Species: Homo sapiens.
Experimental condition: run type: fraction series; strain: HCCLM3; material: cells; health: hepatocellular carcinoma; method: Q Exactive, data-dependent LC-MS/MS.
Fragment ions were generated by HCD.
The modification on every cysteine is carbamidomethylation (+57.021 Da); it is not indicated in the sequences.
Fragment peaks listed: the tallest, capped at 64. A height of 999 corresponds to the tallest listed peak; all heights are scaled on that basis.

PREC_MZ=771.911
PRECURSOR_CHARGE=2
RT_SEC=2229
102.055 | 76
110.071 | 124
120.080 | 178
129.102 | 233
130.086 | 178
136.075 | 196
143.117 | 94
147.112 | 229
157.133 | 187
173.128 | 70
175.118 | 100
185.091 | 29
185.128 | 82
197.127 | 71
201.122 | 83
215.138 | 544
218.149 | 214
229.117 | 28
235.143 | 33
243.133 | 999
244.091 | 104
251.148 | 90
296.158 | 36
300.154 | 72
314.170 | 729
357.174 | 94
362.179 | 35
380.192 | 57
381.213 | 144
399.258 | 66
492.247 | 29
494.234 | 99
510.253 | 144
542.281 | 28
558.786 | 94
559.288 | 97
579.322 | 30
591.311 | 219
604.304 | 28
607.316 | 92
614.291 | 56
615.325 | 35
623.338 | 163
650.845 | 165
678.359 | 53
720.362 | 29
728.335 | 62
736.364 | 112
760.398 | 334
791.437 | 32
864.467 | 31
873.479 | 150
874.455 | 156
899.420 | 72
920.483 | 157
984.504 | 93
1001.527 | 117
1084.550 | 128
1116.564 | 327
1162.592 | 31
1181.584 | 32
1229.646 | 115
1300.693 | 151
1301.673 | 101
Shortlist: {"LEAIDQLHLEYAK": 0.99}
Elemental formula: C70H111N17O22
Calculated monoisotopic mass: 1541.8090 Da
Protein: Alpha-actinin-4 (ACTN4, O43707)
Residues: 523-535
Taxon: Homo sapiens
Order not shown by the fragments: L1-E2
Fragment ions: 102.055: immonium E, 110.071: immonium H, 129.102: y1-H2O+, 130.086: y1-NH3+, 136.075: immonium Y, 147.112: y1+, 157.133: AI-CO internal, 185.128: AI internal, 201.122: y2-NH3+, 215.138: a2+, 218.149: y2+, 229.117: ID internal, 243.133: b2+, 244.091: DQ internal, 251.148: LH internal, 296.158: b3-H2O+, 300.154: AID internal, 314.170: b3+, 357.174: IDQ internal, 362.179: HLE-H2O internal, 380.192: HLE internal, 381.213: y3+, 492.247: y4-H2O+, 494.234: DQLH internal, 510.253: y4+, 542.281: b5+, 558.786: y9++, 559.288: y9++ iso1, 615.325: y10++, 623.338: y5+, 650.845: y11++, 760.398: y6+, 873.479: y7+, 920.483: b8+, 984.504: y8-NH3+, 1001.527: y8+, 1116.564: y9+, 1162.592: b10+, 1229.646: y10+, 1300.693: y11+